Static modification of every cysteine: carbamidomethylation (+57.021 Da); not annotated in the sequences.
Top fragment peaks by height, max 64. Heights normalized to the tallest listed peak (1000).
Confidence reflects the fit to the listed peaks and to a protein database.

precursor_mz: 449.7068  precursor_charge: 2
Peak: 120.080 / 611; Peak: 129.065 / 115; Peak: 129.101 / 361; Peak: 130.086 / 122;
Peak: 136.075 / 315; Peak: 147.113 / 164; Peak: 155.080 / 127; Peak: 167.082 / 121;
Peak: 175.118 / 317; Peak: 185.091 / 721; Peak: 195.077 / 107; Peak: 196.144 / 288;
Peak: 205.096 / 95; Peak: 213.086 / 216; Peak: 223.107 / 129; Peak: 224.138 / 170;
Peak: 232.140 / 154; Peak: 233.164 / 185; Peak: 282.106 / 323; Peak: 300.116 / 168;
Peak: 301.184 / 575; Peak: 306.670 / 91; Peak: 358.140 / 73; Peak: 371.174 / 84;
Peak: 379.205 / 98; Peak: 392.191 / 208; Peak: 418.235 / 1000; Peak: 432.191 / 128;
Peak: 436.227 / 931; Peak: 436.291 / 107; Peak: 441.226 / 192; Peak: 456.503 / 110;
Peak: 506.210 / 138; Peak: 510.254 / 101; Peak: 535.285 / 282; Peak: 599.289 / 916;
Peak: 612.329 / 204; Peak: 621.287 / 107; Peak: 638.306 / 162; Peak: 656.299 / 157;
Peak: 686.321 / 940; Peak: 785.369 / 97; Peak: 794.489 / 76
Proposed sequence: DPSYGFGR [99%]
Molecular formula: C40H55N11O13; Precursor mass error: +1.1 ppm; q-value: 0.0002; Protein match: GATOR complex protein NPRL3 (nprl-3, Q20069); Species: Caenorhabditis elegans
Labelled peaks:
Peak: 120.080 / 611 immonium F; Peak: 129.065 / 115 unknown; Peak: 129.101 / 361 unknown; Peak: 130.086 / 122 unknown;
Peak: 136.075 / 315 immonium Y; Peak: 147.113 / 164 unknown; Peak: 155.080 / 127 unknown; Peak: 167.082 / 121 unknown;
Peak: 175.118 / 317 y1; Peak: 185.091 / 721 a2; Peak: 195.077 / 107 b2-H2O; Peak: 196.144 / 288 unknown;
Peak: 205.096 / 95 internal GF; Peak: 213.086 / 216 b2; Peak: 223.107 / 129 unknown; Peak: 224.138 / 170 unknown;
Peak: 232.140 / 154 y2; Peak: 233.164 / 185 unknown; Peak: 282.106 / 323 b3-H2O; Peak: 300.116 / 168 b3;
Peak: 301.184 / 575 unknown; Peak: 306.670 / 91 unknown; Peak: 358.140 / 73 unknown; Peak: 371.174 / 84 unknown;
Peak: 379.205 / 98 y3; Peak: 392.191 / 208 y7^2+; Peak: 418.235 / 1000 unknown; Peak: 432.191 / 128 unknown;
Peak: 436.227 / 931 y4; Peak: 436.291 / 107 unknown; Peak: 441.226 / 192 unknown; Peak: 456.503 / 110 unknown;
Peak: 506.210 / 138 unknown; Peak: 510.254 / 101 unknown; Peak: 535.285 / 282 unknown; Peak: 599.289 / 916 y5;
Peak: 612.329 / 204 unknown; Peak: 621.287 / 107 unknown; Peak: 638.306 / 162 unknown; Peak: 656.299 / 157 unknown;
Peak: 686.321 / 940 y6; Peak: 785.369 / 97 unknown; Peak: 794.489 / 76 unknown

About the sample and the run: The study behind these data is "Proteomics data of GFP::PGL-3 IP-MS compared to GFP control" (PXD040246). The sample was sourced from Caenorhabditis elegans. Sample details: material: embryos; treatment: heat stress (26 °C); extract: GFP-Trap immunoprecipitation. The proteins underwent trypsin digestion. How were the spectra acquired? On Orbitrap Exploris 480, using HCD.